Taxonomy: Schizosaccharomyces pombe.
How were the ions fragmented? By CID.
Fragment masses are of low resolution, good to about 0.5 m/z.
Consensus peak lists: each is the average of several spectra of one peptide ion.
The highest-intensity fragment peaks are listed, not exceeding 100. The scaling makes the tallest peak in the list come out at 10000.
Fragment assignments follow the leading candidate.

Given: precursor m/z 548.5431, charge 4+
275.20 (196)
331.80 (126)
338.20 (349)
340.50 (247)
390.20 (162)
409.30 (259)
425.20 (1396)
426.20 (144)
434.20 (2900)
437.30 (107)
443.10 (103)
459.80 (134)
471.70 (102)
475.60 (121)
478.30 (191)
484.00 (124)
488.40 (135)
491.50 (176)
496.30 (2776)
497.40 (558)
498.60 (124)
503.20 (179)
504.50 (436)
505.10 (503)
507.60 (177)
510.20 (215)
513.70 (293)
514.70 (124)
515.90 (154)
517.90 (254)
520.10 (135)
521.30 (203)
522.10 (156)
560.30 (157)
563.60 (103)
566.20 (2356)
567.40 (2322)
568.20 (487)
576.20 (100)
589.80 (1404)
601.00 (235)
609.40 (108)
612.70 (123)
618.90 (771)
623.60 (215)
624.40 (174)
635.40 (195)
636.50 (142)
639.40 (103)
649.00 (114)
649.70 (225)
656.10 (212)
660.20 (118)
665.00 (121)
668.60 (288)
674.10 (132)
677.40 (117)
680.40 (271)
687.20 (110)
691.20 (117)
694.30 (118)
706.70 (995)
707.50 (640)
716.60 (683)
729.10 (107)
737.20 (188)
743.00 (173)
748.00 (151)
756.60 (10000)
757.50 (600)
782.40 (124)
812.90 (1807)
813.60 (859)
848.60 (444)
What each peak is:
338.20 → y2
425.20 → y3
496.30 → y4
680.40 → y6
706.70 → b12++
756.60 → b13++
812.90 → b14++
848.60 → b15++
566.20 → b15+++
589.80 → b16+++
426.20 → y3 isotope
497.40 → y4 isotope
Putative IDs:
  LQEHLHDTILPDVLAASYR - near certain, 99%
Elemental formula: C98H155N27O30
Bond coverage: 6 of 18